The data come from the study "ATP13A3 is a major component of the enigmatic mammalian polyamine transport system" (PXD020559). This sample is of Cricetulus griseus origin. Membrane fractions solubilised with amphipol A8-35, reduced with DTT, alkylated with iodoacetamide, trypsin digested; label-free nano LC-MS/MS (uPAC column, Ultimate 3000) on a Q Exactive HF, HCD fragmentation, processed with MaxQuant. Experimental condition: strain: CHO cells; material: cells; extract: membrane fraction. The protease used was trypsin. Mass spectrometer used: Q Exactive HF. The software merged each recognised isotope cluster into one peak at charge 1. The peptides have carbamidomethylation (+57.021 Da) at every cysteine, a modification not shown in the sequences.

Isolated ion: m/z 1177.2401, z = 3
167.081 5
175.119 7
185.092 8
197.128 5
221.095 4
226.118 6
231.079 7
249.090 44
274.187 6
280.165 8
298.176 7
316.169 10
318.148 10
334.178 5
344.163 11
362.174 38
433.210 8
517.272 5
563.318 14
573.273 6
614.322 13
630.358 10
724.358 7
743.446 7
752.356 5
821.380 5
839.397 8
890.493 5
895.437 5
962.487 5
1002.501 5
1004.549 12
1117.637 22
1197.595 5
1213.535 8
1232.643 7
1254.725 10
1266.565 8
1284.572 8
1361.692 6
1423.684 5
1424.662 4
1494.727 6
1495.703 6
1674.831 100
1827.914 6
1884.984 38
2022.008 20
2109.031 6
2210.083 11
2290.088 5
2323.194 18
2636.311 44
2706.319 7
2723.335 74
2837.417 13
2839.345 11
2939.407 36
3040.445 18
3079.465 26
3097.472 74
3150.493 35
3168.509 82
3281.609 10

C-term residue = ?
R = arginine.

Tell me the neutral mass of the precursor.
3528.698 Da, calculated as (m/z − 1.00728) × 3.

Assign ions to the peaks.
175.119 y1; 274.187 y2; 517.272 y4; 630.358 y5; 743.446 y6; 890.493 y7; 1004.549 y8; 1117.637 y9; 1232.643 y10; 1361.692 y11; 1674.831 y14; 1884.984 y16; 2022.008 y17; 2109.031 y18; 2210.083 y19; 2323.194 y20; 2636.311 y23; 2723.335 y24; 2939.407 y26; 3040.445 y27; 3097.472 y28; 3168.509 y29; 3281.609 y30; 249.090 b2; 362.174 b3; 433.210 b4; 1002.501 y17-H2O²⁺; 2706.319 y24-NH3; 3079.465 y28-H2O; 3150.493 y29-H2O; 185.092 b2-CH4SO; 231.079 b2-H2O; 298.176 b3-CH4SO; 344.163 b3-H2O; 573.273 b6-H2O; 221.095 a2; 334.178 a3

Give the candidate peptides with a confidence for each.
M[Oxidation]TIAGTTDSPTDITSHPIPSEEDINFILNEVR - high, 99%

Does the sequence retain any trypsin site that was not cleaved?
Zero.

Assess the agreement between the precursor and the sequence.
A theoretical m/z of 1177.2383 puts the error at +1.5 ppm.

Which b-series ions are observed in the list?
b2, b3 and b4.